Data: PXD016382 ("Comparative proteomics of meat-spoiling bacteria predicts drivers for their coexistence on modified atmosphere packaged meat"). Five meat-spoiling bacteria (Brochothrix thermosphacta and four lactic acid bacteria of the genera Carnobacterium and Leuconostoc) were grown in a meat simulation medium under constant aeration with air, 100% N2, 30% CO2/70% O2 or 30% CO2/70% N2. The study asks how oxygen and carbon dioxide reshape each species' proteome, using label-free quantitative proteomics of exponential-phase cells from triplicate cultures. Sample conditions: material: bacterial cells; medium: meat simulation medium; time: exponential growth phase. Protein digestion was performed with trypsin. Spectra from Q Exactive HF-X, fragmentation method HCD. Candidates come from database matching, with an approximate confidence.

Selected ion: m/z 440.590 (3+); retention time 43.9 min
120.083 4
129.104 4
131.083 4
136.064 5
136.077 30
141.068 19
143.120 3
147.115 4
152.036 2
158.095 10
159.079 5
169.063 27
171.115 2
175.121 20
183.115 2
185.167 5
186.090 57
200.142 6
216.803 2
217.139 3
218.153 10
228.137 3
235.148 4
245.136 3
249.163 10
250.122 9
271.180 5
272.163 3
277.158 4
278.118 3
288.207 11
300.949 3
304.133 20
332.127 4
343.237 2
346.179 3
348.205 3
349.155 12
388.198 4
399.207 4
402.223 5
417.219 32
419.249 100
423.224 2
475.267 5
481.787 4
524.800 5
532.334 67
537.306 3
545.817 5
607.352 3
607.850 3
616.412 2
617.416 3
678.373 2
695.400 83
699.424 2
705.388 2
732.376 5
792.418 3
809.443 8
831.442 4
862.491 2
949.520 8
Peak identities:
147.12 → y1 +K
218.15 → y2 +A
699.42 → y6
862.49 → y7 +Y
949.52 → y8 +S
475.27 → y8++
524.80 → y9++ +V
159.08 → b2 +TG
272.16 → b3 +L
129.10 → y1-H2O
200.14 → y2-H2O
141.07 → b2-H2O
131.08 → a2
136.08 → Y immonium
Putative peptide: TGLVSYLRPDAK
Confidence in the match: 0.90
Other possibilities: nothing close
Modified residues: none | Bond coverage: 7 of 11 | Protein match: S-adenosylmethionine synthase (metK, A0AAW9K2M7) | Location: 165-176 | Neutral mass: 1318.748 Da
Another precursor seems to contribute: ANYIMLR (2+), giving y1 175.12, b2 186.09, y2 288.21, b3 349.16, y3 419.25, y4 532.33, y5 695.40, y6 809.44